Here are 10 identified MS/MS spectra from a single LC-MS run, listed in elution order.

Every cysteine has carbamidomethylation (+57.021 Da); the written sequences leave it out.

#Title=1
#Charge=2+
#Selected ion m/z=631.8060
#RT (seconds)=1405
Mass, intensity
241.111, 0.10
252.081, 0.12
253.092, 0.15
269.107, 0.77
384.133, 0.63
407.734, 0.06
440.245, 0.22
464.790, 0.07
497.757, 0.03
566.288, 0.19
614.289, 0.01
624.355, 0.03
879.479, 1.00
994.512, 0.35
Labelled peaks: y5 at 624.36 | y8 +PSA at 879.48 | y8++ at 440.25 | y9 +D at 994.51 | y9++ at 497.76 | y10++ +H at 566.29 | b2 +MH at 269.11 | b3 +D at 384.13 | a2 at 241.11 | HD internal at 253.09
Plausible peptides:
#1 MHDPSAHSKPR: 90%
Elemental formula: C52H83N19O16S; Matched intensity: 93%; Protein's organism: Pseudomonas putida; Residues whose order the peaks leave open: P4-A6, H7-R11

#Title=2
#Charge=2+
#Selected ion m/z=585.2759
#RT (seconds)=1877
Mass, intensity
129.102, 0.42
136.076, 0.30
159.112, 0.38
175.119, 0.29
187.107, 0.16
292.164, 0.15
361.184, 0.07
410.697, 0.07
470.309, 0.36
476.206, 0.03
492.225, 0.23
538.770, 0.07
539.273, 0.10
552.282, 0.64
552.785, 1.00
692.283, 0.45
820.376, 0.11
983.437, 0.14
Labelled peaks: y1 +R at 175.12 | y3 +AD at 361.18 | y4 +D at 476.21 | y6 +TD at 692.28 | y7 +K at 820.38 | y7++ at 410.70 | y8 +Y at 983.44 | y8++ at 492.23 | b2 +SV at 187.11 | a2 at 159.11 | YK internal at 292.16 | immonium Y at 136.08
Plausible peptides:
#1 SVYKTDDADR: 99%
Elemental formula: C48H76N14O20; Matched intensity: 48%; Protein's organism: Pseudomonas putida; Residues whose order the peaks leave open: S1-V2, T5-D6, A8-D9

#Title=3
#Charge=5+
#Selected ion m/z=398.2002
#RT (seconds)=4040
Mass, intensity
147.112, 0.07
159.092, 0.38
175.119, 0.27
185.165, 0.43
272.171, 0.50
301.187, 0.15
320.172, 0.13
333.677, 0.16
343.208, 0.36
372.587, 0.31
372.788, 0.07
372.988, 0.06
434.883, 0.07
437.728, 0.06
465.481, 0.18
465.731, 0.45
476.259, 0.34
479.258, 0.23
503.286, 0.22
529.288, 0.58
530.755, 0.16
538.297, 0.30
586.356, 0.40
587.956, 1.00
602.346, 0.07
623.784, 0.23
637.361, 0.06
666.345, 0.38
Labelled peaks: y1 +R at 175.12 | y2 +P at 272.17 | y3 +A at 343.21 | y4 +W at 529.29 | y5 +H at 666.35 | y5++ at 333.68 | y7++ +HA at 437.73 | y9++ +GE at 530.76 | y11++ +GE at 623.78 | y15+++ at 587.96 | y16^5 +P at 372.59 | YR internal at 320.17 | immonium W at 159.09 | y16^5 M+1 at 372.79 | y16^5 M+2 at 372.99
Plausible peptides:
#1 AGPYRPVGEGEHAHWAPR: 99%
Elemental formula: C89H127N29O24; Matched intensity: 61%; Protein's organism: Pseudomonas putida; Residues whose order the peaks leave open: A1-G2, Y4-V7, G8-E9, G10-E11, H12-A13

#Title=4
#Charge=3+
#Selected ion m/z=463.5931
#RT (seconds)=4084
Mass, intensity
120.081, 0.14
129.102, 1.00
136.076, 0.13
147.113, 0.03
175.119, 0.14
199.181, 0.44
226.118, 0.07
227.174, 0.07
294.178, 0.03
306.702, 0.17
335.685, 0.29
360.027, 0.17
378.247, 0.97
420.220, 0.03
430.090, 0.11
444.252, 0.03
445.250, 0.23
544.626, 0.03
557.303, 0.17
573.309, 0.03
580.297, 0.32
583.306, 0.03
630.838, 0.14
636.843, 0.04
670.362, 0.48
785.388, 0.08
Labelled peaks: y1 +R at 175.12 | y4 +GNV at 445.25 | y5 +Q at 573.31 | y6 +P at 670.36 | y6++ at 335.69 | y7 +D at 785.39 | y10++ +SLK at 557.30 | y11++ +F at 630.84 | b5-NH3++ at 294.18 | immonium F at 120.08
Plausible peptides:
#1 KFSLKDPQGNVR: 99%
Elemental formula: C61H101N19O18; Matched intensity: 32%; Protein's organism: Pseudomonas putida; Residues whose order the peaks leave open: S3-K5, G9-V11

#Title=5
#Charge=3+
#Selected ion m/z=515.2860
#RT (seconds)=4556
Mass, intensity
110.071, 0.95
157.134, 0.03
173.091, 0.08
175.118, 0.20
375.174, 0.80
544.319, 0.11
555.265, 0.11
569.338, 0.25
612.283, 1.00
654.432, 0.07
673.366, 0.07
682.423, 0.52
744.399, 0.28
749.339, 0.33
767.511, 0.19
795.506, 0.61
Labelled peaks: y1 +R at 175.12 | y5 at 555.27 | y6 +G at 612.28 | y7 +H at 749.34 | y7++ at 375.17 | b5 at 569.34 | b6 +I at 682.42 | b7 +I at 795.51 | a6 at 654.43 | a7 at 767.51 | immonium H at 110.07
Plausible peptides:
#1 VRLEAIIHGGGHER: 90%
Elemental formula: C66H110N24O19; Matched intensity: 90%; Protein's organism: Pseudomonas putida; Residues whose order the peaks leave open: V1-A5, G10-E13

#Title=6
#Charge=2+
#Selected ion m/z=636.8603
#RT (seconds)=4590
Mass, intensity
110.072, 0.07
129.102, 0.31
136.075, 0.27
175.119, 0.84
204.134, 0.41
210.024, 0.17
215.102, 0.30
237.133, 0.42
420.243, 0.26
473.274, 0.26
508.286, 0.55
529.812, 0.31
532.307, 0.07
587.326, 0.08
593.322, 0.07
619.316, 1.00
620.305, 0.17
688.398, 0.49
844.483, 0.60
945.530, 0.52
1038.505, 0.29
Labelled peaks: y2 +GK at 204.13 | y5 +KAE at 532.31 | y7 +GV at 688.40 | y9 +GV at 844.48 | y10 +T at 945.53 | y10++ at 473.27 | y11++ +I at 529.81 | y12++ +D at 587.33 | b2 +VD at 215.10 | y1-H2O at 129.10
Plausible peptides:
#1 VDITGVGVKAEGK: 99%
Elemental formula: C55H97N15O19; Matched intensity: 45%; Protein's organism: Pseudomonas putida; Residues whose order the peaks leave open: G5-V6, G7-V8, K9-E11, G12-K13

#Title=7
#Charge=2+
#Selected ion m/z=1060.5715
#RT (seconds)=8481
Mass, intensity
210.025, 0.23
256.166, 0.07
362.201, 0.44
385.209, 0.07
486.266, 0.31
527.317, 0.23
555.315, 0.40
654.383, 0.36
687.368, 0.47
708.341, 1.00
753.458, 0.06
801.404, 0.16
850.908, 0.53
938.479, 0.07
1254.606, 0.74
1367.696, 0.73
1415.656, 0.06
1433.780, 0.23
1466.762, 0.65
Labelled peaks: y3 +SQK at 362.20 | y6 +PEV at 687.37 | y7 +N at 801.40 | y8 +H at 938.48 | y11 +STQ at 1254.61 | y12 +L at 1367.70 | y13 +V at 1466.76 | b3 +VVG at 256.17 | b6 +IDA at 555.32 | b7 +V at 654.38 | b8 +V at 753.46 | b14 at 1433.78 | a6 at 527.32 | VGID internal at 385.21
Plausible peptides:
#1 VVGIDAVVLSTQHNPEVSQK: 90%
Elemental formula: C92H154N26O31; Matched intensity: 68%; Protein's organism: Pseudomonas putida; Residues whose order the peaks leave open: V1-G3, I4-A6, S10-Q12, P15-V17, S18-K20

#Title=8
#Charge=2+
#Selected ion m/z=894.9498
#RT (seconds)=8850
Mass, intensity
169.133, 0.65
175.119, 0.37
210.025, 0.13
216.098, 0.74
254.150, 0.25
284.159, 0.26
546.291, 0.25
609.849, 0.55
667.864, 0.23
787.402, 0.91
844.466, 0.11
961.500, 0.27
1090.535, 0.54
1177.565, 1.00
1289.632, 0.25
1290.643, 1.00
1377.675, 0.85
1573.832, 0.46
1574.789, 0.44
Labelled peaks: y1 +R at 175.12 | y9 at 844.47 | y11 +DM at 1090.54 | y12 +S at 1177.57 | y13 +L at 1290.64 | y14 +S at 1377.68 | y16++ +PV at 787.40 | b2 +SQ at 216.10 | PVS internal at 284.16
Plausible peptides:
#1 SQPVSLSDMAQVSGVGAR: 90%
Elemental formula: C73H125N23O27S; Matched intensity: 62%; Protein's organism: Pseudomonas putida; Residues whose order the peaks leave open: S1-Q2, P3-V4, D8-M9, A10-A17

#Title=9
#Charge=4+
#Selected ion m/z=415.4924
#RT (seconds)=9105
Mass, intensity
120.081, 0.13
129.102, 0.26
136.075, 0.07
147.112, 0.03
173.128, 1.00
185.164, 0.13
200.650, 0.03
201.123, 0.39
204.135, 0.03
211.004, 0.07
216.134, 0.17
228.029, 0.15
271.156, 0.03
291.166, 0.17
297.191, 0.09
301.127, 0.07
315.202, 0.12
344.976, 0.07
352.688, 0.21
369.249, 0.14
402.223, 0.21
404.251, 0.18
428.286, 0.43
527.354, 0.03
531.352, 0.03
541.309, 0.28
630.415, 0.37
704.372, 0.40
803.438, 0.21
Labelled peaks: y1 +K at 147.11 | y2 +G at 204.14 | y3 +S at 291.17 | y4 +L at 404.25 | y5 +H at 541.31 | y5++ at 271.16 | y6 +Y at 704.37 | y6++ at 352.69 | y7 +V at 803.44 | y7++ at 402.22 | b2 +SK at 216.13 | b3 +V at 315.20 | b4 +I at 428.29 | b5 +V at 527.35 | y1-H2O at 129.10 | b3-H2O at 297.19 | SL-CO internal at 173.13 | SL internal at 201.12 | YH internal at 301.13 | immonium Y at 136.08
Plausible peptides:
#1 SKVIVESLVYHLSGK: 99%
Elemental formula: C76H127N19O22; Matched intensity: 80%; Protein's organism: Pseudomonas putida; Residues whose order the peaks leave open: S1-K2, E6-L8

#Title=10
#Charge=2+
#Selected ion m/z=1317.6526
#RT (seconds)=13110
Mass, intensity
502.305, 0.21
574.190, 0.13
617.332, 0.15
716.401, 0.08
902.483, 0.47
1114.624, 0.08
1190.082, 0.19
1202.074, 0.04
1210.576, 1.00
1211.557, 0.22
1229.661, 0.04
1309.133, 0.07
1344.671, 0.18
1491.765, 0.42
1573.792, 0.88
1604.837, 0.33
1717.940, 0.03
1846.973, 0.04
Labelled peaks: y4 at 502.31 | y5 +D at 617.33 | y6 +V at 716.40 | y7 +W at 902.48 | y9 +VI at 1114.62 | y10 +D at 1229.66 | y11 +D at 1344.67 | y12 +F at 1491.77 | y13 +L at 1604.84 | y14 +L at 1717.94 | y15 +E at 1846.97 | y20++ at 1210.58 | y20-NH3++ at 1202.07 | parent-NH3++ at 1309.13 | PSNCD internal at 574.19
Plausible peptides:
#1 LTPSNCDELLFDDVIWVDQAKR: 99%
Elemental formula: C116H180N30O38S; Matched intensity: 72%; Protein's organism: Pseudomonas putida; Residues whose order the peaks leave open: L1-T2, P3-D7, V14-I15, Q19-R22

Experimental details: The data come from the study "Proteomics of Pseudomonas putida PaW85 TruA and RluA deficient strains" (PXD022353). organism=Pseudomonas putida KT2440. Recorded for this sample: strain: PaW85 (KT2440 isogenic); material: whole cells; genotype: truA deletion; medium: M9 glucose + casamino acids; time: mid-log phase. Cleavage enzyme: trypsin. Acquisition was done on LTQ Orbitrap XL.